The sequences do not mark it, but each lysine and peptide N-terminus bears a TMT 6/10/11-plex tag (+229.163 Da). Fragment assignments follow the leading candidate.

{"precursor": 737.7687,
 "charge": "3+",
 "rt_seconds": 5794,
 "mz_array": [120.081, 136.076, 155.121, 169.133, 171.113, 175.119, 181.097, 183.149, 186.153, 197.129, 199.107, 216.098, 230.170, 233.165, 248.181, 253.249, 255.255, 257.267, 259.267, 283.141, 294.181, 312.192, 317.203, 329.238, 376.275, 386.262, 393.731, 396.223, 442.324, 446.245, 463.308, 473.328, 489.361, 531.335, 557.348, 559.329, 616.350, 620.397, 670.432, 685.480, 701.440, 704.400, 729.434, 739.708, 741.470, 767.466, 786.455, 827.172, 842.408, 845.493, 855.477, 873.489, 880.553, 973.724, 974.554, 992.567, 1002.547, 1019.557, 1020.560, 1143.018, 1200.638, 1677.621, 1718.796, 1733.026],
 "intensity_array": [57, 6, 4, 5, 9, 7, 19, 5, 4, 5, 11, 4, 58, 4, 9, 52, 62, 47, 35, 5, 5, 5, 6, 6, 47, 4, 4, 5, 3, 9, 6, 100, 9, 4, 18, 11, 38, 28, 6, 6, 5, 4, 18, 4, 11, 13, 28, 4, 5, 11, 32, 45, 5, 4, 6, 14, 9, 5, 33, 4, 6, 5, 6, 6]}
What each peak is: 376.28 = y1 +K; 473.33 = y2 +P; 620.40 = y3 +F; 767.47 = y4 +F; 880.55 = y5 +L; 317.20 = b1 +S; 446.25 = b2 +E; 559.33 = b3 +L; 616.35 = b4 +G; 729.43 = b5 +L; 786.46 = b6 +G; 873.49 = b7 +S; 1020.56 = b8 +F; 855.48 = b7-H2O; 1002.55 = b8-H2O; 1200.64 = b10-H2O; 531.34 = a3; 701.44 = a5; 845.49 = a7; 992.57 = a8; 171.11 = internal LG; 181.10 = internal PT-H2O; 199.11 = internal PT; 294.18 = internal PTI-H2O; 312.19 = internal PTI; 120.08 = imm. F; 230.17 = whole tag
Suggested sequence: SELGLGSFPTILFFPK
Probability: 99%
Modified residues: only the fixed ones
Precursor mass error: +3.9 ppm
Explained intensity: 62%
Cleavages seen: 13 of 15
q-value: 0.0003
Source protein: adenylyl-sulfate reductase (glutathione) (KIW84_014884, A0A9D5GZV0)
Position in protein: 429-444
Protein's organism: Pisum sativum
Neutral mass: 2210.284 Da
Stretches of unproven order: P9-I11

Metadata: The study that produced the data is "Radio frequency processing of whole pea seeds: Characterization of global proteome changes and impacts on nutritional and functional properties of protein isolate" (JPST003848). The sample was sourced from Lathyrus oleraceus subsp. oleraceus. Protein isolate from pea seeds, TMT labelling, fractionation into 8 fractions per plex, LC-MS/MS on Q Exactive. Conditions of this sample: material: seed protein isolate. The proteins underwent trypsin digestion. Acquisition was done on Q Exactive.